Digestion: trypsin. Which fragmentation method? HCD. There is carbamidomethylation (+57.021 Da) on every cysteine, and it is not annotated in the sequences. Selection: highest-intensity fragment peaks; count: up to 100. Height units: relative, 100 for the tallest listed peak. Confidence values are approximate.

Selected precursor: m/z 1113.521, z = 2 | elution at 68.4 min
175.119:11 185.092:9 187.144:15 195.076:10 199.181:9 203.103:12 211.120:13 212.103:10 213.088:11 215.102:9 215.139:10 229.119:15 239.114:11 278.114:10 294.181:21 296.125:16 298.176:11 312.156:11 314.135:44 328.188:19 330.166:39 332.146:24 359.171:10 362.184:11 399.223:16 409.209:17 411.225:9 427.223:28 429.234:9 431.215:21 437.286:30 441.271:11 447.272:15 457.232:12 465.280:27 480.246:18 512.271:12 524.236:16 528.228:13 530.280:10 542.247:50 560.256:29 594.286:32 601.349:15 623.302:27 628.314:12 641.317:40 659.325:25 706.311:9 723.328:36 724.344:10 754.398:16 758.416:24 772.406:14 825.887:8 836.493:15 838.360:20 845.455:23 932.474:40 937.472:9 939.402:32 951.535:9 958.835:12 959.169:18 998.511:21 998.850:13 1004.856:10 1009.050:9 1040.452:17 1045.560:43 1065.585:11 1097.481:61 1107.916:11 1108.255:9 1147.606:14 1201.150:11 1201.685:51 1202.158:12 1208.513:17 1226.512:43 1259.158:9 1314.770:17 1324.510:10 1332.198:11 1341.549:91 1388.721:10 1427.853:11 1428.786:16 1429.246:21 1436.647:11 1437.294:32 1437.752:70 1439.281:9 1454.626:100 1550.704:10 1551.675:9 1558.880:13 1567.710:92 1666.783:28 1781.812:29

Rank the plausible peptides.
ETTLDVLLDEGTTDENGEFK - confident, 99%

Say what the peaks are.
{"int(TL-CO)": 187.14, "a2": 203.10, "b2-H2O": 213.09, "int(DV)": 215.10, "int(TL)": 215.14, "int(LD)": 229.12, "y2": 294.18, "int(TLD-H2O)": 312.16, "b3-H2O": 314.14, "int(LDV)": 328.19, "int(TLD)": 330.17, "b3": 332.15, "b4-H2O": 427.22, "int(TLDV)": 429.23, "int(TTLD)": 431.22, "int(LDVL)": 441.27, "y4": 480.25, "b5-H2O": 542.25, "b5": 560.26, "y5": 594.29, "b6-H2O": 641.32, "b6": 659.33, "y6-NH3": 706.31, "y6": 723.33, "b7-H2O": 754.40, "b7": 772.41, "y7": 838.36, "y8": 939.40, "y9": 1040.45, "y10": 1097.48, "y11-H2O": 1208.51, "y11": 1226.51, "y12-NH3": 1324.51, "y12": 1341.55, "y13": 1454.63, "y14-NH3": 1550.70, "y14": 1567.71, "y15": 1666.78, "y16": 1781.81}

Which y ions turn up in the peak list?
y2, y4, y5, y6, y7, y8, y9, y10, y11, y12, y13, y14, y15 and y16.

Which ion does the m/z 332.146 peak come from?
Peak at m/z 332.146, assigned b3: the first 3 residues (ETT), charge 1+.

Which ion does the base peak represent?
The peak at m/z 1454.626 belongs to y13, i.e. the last 13 residues (LDEGTTDENGEFK), charge 1+.